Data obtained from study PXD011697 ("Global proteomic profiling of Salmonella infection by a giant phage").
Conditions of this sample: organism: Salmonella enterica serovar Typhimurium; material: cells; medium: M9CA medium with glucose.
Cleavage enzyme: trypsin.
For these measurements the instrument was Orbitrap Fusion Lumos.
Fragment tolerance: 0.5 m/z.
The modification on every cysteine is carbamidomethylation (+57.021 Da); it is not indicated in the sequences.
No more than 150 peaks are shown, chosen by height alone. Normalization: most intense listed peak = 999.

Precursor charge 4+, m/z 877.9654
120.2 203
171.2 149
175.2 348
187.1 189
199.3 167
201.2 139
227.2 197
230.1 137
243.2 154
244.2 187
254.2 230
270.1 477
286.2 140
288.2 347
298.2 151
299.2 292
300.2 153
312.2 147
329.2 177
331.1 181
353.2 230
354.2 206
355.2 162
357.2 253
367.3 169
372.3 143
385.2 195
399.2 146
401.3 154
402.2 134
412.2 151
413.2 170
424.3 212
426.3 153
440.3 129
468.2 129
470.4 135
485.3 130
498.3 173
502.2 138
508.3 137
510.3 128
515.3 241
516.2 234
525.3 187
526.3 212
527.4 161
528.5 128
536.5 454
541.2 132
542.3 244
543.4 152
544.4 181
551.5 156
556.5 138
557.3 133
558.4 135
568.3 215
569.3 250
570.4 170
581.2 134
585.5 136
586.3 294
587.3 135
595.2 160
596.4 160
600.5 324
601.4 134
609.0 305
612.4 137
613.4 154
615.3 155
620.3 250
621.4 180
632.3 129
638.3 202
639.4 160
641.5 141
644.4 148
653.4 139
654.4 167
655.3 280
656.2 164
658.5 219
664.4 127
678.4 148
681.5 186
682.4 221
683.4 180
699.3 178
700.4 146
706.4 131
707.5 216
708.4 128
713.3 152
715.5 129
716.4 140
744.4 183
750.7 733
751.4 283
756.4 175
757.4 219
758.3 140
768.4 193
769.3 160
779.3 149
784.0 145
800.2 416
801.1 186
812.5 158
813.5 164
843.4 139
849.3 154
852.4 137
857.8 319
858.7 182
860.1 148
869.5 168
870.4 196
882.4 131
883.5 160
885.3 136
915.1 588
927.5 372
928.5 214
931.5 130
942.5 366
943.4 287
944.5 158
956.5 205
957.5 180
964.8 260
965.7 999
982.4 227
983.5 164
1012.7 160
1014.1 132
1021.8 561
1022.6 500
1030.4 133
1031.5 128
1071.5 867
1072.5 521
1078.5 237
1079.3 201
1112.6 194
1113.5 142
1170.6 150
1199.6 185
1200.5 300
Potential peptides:
1. SSLLNALLGLQNEILTNDVSNVSGLGQHTTTAAR via the M+1 peak (low, 50%)
2. SSLLNALLGLQDEILTNDVSNVSGLGQHTTTAAR (very low, 35%)
The fragments do not clearly separate these candidates.
Ions assigned, taking the likeliest candidate: 1021.8 y20(2+); 270.1 b3-H2O; 800.2 y23(3+) or y16(2+); 942.5 y9; 175.2 y1; 288.2 b3; 600.5 y12(2+); 857.8 y17(2+); 586.3 b6; 299.2 y3-H2O; 620.3 y6; 569.3 b6-NH3; 515.3 b5; 682.4 b7-NH3; 757.4 y7; 1112.6 y11; 1199.6 y12; 869.5 b9; 812.5 b8; 401.3 b4; 1113.5 y11+i; 758.3 y7+i; 587.3 b6+i